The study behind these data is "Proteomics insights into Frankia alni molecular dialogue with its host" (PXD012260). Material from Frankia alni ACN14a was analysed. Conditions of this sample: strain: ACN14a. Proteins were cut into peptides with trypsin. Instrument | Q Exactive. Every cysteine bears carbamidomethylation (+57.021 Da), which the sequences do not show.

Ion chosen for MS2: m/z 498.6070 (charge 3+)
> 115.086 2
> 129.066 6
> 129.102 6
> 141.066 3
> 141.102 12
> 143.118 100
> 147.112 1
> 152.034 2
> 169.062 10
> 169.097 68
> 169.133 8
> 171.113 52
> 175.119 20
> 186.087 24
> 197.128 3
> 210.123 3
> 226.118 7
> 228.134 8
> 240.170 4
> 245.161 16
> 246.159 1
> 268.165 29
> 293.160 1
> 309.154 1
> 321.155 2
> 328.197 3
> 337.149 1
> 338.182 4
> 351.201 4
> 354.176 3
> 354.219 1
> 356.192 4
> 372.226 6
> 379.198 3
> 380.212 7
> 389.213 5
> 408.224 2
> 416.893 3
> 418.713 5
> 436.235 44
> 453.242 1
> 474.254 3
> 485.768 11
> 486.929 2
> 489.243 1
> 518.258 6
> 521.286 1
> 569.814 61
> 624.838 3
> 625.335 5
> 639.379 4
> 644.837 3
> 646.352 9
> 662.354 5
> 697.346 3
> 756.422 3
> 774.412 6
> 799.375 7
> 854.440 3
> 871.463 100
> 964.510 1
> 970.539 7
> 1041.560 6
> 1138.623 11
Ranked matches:
#1 GLGQPAVPQKEVDR [99%]
Molecular formula: C64H108N20O21
Precursor error: -0.4 ppm
Bond coverage: 11 of 13
Protein: Putative citrate synthase 2 (FRAAL0109, Q0RUF1)
Location: 128-141
Measured neutral mass: 1492.799 Da
Stretches of unproven order: G1-L2, V12-D13
Peak labels:
143.118: a_2+
871.463: y_7+
169.097: PA internal
569.814: y_10++
171.113: b_2+
436.235: y_7++
268.165: PAV internal
186.087: GQ internal
175.119: y_1+
141.102: PA-CO internal
485.768: y_8++
1138.623: y_10+
646.352: y_5+
228.134: b_3+
169.133: VP-CO internal
226.118: QP internal
970.539: y_8+
518.258: y_4+
1041.560: y_9+
774.412: y_6+
625.335: y_11-NH3++
662.354: y_12++
389.213: y_3+
338.182: b_4-H2O+
356.192: b_4+
697.346: PQKEVD internal
624.838: y_11-H2O++
197.128: VP internal
854.440: y_7-NH3+
354.176: GQPA internal
379.198: y_6-NH3++
328.197: a_4+
210.123: b_3-H2O+
453.242: b_5+
521.286: y_9++